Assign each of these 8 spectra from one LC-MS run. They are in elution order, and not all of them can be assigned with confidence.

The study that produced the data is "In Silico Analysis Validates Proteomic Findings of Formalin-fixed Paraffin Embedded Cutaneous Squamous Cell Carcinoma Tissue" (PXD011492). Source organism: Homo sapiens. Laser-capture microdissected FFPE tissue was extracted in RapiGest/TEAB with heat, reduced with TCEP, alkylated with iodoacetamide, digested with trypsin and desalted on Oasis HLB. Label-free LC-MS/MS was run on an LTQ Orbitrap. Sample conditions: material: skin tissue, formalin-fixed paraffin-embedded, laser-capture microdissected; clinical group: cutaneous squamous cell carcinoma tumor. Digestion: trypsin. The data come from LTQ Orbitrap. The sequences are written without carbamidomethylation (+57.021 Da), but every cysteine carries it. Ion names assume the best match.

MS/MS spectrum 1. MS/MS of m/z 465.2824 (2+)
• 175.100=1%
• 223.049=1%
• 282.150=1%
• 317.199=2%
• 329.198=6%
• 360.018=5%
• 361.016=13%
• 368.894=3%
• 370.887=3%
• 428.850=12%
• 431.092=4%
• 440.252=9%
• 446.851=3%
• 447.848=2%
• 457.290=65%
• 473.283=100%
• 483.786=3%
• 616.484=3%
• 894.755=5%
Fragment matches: no assignments
Proposed sequence: unidentified

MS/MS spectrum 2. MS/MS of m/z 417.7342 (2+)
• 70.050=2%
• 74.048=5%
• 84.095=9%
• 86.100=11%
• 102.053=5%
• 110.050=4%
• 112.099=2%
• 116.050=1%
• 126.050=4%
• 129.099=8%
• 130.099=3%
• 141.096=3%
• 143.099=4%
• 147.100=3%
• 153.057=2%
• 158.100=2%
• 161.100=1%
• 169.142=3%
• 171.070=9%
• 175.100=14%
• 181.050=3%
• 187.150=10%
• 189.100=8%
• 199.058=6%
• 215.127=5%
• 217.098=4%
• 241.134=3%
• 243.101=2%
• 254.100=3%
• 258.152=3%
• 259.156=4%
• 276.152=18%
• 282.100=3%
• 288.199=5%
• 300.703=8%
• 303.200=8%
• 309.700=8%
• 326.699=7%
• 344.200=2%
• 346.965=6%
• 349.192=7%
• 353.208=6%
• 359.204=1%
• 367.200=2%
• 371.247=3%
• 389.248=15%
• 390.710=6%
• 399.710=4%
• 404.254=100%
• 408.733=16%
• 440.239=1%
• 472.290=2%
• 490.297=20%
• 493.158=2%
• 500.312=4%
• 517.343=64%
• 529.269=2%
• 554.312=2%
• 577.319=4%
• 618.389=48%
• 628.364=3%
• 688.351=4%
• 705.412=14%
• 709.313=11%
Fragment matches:
  276.15 y2 +EK
  577.32 y5 +TLS
  258.15 b2 +TR
  359.20 b3 +T
  472.29 b4 +L
  688.35 b6 +SE
  241.13 b2-NH3
  408.73 parent-H2O++
  102.05 imm(E)
Proposed sequence: TRTLSEK (65%); ESTITRK (15%); none of these (20%)
Another sequence also explains some of the peaks.

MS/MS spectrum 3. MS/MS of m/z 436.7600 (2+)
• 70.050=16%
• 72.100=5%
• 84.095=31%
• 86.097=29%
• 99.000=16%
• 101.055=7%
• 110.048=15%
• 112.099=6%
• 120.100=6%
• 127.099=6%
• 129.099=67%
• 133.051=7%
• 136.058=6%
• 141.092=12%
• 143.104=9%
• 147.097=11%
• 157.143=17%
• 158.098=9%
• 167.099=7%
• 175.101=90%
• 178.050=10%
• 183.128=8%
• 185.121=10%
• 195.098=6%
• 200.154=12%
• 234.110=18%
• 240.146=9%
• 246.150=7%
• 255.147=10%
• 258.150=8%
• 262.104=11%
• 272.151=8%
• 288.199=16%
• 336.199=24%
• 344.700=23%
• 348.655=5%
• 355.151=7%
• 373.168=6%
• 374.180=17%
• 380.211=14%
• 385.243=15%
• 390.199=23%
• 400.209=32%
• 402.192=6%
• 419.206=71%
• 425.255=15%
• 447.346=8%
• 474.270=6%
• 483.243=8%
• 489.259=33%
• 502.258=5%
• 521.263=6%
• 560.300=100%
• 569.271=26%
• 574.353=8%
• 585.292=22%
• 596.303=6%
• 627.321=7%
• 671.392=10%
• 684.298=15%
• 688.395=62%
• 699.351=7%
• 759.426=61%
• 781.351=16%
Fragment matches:
  390.20 y3 +NEK
  489.26 y4 +V
  560.30 y5 +A
  688.40 y6 +K
  344.70 y6++
  759.43 y7 +A
  373.17 y3-NH3
  86.10 imm(L/I)
Proposed sequence: IAKAVNEK (99%)
Matched intensity: 29%
Bonds covered: 5 of 7
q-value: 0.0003
Organism: Homo sapiens
Order taken from the database: N6-K8

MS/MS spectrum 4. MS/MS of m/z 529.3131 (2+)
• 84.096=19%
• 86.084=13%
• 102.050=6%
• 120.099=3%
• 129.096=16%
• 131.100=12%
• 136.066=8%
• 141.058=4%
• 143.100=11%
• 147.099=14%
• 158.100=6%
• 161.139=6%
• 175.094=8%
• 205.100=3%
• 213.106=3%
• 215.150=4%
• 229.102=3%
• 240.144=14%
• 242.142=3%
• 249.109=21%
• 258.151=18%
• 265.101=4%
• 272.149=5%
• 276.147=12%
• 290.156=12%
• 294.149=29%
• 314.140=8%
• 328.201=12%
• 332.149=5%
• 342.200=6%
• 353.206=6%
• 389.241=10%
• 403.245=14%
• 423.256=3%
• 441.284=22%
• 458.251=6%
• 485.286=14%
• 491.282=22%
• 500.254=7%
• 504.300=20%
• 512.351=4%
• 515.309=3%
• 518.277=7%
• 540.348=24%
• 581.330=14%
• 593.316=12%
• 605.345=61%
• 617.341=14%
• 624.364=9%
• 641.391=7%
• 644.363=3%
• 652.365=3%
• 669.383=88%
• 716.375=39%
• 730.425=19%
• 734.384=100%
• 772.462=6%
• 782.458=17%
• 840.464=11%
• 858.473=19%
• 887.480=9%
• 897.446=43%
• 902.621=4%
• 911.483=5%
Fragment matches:
  389.24 y3 +LEK
  617.34 y5 +LD
  730.43 y6 +I
  328.20 b4
  441.28 b5 +I
  669.38 b7 +LD
  652.37 b7-NH3
  641.39 a7
Proposed sequence: GKAAILDLEK (65%); none of these (35%)

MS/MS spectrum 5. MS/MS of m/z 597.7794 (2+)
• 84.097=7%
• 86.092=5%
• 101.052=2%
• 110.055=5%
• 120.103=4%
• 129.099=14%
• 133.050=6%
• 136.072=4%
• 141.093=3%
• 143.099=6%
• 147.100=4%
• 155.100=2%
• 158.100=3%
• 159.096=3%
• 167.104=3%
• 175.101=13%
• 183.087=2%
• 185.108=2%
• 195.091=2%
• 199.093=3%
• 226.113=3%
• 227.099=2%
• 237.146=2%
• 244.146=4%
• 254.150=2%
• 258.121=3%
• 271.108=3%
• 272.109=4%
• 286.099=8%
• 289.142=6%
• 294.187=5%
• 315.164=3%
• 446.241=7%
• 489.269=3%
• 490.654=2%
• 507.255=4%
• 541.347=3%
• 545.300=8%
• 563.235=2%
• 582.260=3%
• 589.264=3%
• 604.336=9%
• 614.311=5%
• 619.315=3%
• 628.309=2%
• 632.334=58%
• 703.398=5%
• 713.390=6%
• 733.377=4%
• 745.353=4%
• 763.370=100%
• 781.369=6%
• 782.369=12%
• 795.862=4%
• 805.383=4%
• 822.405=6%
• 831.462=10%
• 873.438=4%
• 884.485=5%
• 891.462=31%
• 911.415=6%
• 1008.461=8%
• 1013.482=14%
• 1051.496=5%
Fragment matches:
  545.30 y4
  632.33 y5 +S
  763.37 y6 +M
  891.46 y7 +K
  446.24 y7++
  1051.50 y8 +C
  563.24 b4
  614.31 y5-H2O
  745.35 y6-H2O
  589.26 parent-NH3++
Proposed sequence: [+42.0106]-TCKMSQLER (99%)
Matched intensity: 46%
Bonds covered: 5 of 8
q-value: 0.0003
Organism: Homo sapiens
Order taken from the database: Q6-R9

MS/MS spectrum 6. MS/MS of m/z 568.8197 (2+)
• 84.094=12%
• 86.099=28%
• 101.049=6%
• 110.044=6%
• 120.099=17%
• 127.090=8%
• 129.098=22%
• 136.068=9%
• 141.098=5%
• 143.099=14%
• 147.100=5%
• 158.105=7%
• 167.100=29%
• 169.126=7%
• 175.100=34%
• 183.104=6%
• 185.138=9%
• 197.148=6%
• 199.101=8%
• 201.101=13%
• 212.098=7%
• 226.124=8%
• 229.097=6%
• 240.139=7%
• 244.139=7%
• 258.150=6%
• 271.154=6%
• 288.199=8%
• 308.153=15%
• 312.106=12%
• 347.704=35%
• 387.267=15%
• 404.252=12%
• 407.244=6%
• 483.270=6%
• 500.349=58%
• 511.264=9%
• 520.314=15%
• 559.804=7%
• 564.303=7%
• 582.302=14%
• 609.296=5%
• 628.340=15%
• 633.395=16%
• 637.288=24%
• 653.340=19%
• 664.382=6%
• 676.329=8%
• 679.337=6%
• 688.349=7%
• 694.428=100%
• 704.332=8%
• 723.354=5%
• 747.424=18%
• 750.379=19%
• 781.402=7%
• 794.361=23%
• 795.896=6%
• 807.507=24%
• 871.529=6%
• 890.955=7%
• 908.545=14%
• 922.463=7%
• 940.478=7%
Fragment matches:
  288.20 y2 +LR
  387.27 y3 +V
  500.35 y4 +L
  637.29 b4
Proposed sequence: M[+15.9949]FRWLVLR (85%); none of these (15%)
Matched intensity: 12%
Bonds covered: 3 of 7
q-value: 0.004
Organism: Homo sapiens
Order taken from the database: M1-W4, L7-R8

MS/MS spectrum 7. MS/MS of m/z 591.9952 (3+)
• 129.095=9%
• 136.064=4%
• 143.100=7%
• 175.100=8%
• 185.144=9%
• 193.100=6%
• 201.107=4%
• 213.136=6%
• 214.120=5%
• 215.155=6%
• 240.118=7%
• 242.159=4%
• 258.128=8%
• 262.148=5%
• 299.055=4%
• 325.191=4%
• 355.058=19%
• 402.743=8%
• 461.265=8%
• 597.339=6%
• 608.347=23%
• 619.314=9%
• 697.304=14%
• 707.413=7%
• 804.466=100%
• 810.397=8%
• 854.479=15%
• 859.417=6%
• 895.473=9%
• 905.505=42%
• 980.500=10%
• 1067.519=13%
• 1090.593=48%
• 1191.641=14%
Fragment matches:
  608.35 y5
  707.41 y6 +V
  804.47 y7 +P
  905.51 y8 +T
  1090.59 y10 +GQ
  1191.64 y11 +T
Proposed sequence: VLEQLTGQTPVFSKAR (90%)
Matched intensity: 51%
Bonds covered: 6 of 15
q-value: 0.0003
Organism: Homo sapiens
Order taken from the database: V1-L5, G7-Q8, F12-R16

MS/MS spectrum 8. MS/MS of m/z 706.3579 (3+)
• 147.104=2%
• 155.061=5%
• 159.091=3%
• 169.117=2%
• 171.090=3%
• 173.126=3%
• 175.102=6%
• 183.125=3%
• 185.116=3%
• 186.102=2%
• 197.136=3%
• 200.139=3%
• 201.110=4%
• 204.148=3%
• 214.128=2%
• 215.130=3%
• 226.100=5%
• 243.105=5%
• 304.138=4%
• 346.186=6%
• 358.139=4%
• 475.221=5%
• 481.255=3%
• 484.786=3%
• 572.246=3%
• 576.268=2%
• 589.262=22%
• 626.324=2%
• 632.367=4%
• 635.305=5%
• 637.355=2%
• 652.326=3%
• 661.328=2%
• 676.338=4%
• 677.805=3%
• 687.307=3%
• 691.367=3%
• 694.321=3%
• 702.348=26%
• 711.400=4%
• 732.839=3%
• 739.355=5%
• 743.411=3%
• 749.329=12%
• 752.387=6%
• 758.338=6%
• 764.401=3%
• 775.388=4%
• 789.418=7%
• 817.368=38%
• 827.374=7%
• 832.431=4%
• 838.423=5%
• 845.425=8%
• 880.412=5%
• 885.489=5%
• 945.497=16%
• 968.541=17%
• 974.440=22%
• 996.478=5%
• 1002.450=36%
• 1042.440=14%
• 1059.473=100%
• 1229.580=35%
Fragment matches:
  346.19 y3 +GNR
  475.22 y4 +E
  589.26 y5 +N
  702.35 y6 +L
  817.37 y7 +D
  1002.45 y9 +GQ
  1059.47 y10 +G
  1229.58 y12 +GI
  838.42 y16++
  243.11 b2 +NQ
  676.34 b6
  789.42 b7 +L
  945.50 b9 +VG
  572.25 y5-NH3
  1042.44 y10-NH3
  200.14 int AK
Proposed sequence: NQAKFSLVGIGGQDLNEGNR (99%)
Matched intensity: 60%
Bonds covered: 13 of 19
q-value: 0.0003
Organism: Homo sapiens
Order taken from the database: N1-Q2, A3-K4, F5-S6, G12-Q13, G18-R20